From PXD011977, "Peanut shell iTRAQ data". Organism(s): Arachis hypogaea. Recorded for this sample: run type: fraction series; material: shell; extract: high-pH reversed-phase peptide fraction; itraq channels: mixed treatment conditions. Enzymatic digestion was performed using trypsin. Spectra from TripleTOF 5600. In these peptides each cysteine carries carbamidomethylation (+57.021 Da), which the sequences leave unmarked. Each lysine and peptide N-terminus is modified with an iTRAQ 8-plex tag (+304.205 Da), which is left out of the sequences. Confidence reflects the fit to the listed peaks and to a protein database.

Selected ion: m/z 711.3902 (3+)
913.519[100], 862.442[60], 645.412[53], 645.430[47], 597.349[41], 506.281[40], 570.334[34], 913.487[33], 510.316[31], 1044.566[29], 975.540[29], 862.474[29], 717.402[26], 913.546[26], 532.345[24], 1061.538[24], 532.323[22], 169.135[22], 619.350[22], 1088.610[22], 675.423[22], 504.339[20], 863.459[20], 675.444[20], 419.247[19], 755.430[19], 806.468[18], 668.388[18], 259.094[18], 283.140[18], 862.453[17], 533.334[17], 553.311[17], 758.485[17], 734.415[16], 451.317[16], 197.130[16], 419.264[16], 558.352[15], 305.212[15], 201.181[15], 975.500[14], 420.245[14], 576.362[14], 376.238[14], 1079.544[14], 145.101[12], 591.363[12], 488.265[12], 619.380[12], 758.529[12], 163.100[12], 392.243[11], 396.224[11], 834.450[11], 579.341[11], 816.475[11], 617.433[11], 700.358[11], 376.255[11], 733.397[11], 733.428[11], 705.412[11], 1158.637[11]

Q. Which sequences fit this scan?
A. SNLNEILMPVFPGQLR [99%]

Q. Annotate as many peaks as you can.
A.
283.140  internal PGQ
305.212  intact tag
392.243  b1
396.224  internal PGQL
506.281  b2
553.311  y5-NH3
570.334  y5
619.380  b3
705.412  a4
717.402  y6
733.428  b4
816.475  y7
862.453  b5
862.474  y15-NH3++
913.519  y8
975.540  b6
1044.566  y9
1088.610  b7

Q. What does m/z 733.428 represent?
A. The ion observed at m/z 733.428 is b4. It represents the first 4 residues (SNLN), charge 1+.

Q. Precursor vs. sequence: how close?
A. m/z (calc) = 711.3995; error = -13.1 ppm.

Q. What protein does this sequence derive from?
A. UDP-glucose:glycoprotein glucosyltransferase (Ahy_A10g050686, A0A445BA60), residues 505 to 520 (not unique: other genes encoding it, 1).